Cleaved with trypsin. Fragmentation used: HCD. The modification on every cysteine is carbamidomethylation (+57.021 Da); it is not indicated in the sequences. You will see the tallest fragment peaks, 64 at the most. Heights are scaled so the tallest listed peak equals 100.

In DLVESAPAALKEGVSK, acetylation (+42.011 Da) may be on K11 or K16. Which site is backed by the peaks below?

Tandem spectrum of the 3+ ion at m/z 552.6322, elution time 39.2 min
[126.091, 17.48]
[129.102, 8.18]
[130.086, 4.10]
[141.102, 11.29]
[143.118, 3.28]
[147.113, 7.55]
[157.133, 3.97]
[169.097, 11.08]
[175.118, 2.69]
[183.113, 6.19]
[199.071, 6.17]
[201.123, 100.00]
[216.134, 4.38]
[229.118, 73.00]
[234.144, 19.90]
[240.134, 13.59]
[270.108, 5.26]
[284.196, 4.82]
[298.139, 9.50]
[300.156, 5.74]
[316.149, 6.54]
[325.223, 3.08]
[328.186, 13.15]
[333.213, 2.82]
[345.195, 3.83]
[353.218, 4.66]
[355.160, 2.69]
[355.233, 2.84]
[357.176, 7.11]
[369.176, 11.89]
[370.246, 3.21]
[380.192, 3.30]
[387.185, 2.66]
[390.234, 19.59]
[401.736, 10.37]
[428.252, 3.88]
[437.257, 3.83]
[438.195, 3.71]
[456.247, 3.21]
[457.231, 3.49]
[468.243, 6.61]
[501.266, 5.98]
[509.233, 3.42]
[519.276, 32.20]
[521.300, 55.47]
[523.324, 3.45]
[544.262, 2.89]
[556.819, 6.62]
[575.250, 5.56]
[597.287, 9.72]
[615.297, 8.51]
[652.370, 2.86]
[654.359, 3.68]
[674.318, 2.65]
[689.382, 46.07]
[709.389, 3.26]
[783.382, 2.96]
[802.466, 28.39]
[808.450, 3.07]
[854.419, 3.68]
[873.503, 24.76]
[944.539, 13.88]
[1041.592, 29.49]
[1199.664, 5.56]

The ions y2 at 234.144, y4 at 390.234 and y5 at 519.276 fit K11 and not K16. K11 bears the modification, and the peptide is DLVESAPAALK(ac)EGVSK.

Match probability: 90%
What each peak is: {"immonium K(ac)-NH3": 126.091, "y1-H2O": 129.102, "y1-NH3": 130.086, "AP-CO internal": 141.102, "immonium K(ac)": 143.118, "y1": 147.113, "AP internal": 169.097, "a2": 201.123, "y2-H2O": 216.134, "b2": 229.118, "y2": 234.144, "APA internal": 240.134, "LK(ac) internal": 284.196, "VES-H2O internal": 298.139, "K(ac)E internal": 300.156, "VES internal": 316.149, "b3": 328.186, "y3": 333.213, "y6++": 345.195, "PAAL internal": 353.218, "ALK(ac) internal": 355.233, "K(ac)EG internal": 357.176, "VESA internal": 387.185, "y4": 390.234, "y7++": 401.736, "y8-H2O++": 428.252, "y8++": 437.257, "K(ac)EGV internal": 456.247, "b4": 457.231, "y5-H2O": 501.266, "y5": 519.276, "y10++": 521.300, "PAALK(ac) internal": 523.324, "b5": 544.262, "y11++": 556.819, "b6-H2O": 597.287, "b6": 615.297, "PAALK(ac)E internal": 652.370, "y6": 689.382, "b8": 783.382, "y7": 802.466, "b9": 854.419, "y8": 873.503, "y9": 944.539, "y10": 1041.592, "y12": 1199.664}